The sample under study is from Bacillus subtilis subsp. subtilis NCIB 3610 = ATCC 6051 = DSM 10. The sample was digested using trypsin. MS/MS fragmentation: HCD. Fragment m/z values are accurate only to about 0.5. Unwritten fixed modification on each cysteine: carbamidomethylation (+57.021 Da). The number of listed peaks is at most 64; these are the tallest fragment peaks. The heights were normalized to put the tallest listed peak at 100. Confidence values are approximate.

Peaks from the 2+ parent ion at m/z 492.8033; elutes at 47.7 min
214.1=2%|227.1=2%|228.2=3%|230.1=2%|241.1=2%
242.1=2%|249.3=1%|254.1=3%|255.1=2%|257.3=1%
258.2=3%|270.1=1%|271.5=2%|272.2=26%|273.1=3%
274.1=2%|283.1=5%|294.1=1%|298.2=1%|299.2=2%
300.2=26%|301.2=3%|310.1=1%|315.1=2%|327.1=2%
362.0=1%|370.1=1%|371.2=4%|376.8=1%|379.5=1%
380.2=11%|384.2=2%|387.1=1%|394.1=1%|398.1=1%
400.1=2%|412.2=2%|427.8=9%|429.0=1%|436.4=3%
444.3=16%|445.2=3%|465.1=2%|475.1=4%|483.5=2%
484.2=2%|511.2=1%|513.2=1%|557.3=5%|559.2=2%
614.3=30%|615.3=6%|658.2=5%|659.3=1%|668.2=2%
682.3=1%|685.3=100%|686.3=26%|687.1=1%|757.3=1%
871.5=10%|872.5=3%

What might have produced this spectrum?
  LWAGIGLVR, confident

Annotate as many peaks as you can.
| m/z | ion |
|---|---|
| 272.2 | a2 |
| 300.2 | b2 |
| 371.2 | b3 |
| 436.4 | y8++ |
| 444.3 | y4 |
| 445.2 | y4 iso1 |
| 557.3 | y5 |
| 614.3 | y6 |
| 615.3 | y6 iso1 |
| 685.3 | y7 |
| 686.3 | y7 iso1 |
| 871.5 | y8 |
| 872.5 | y8 iso1 |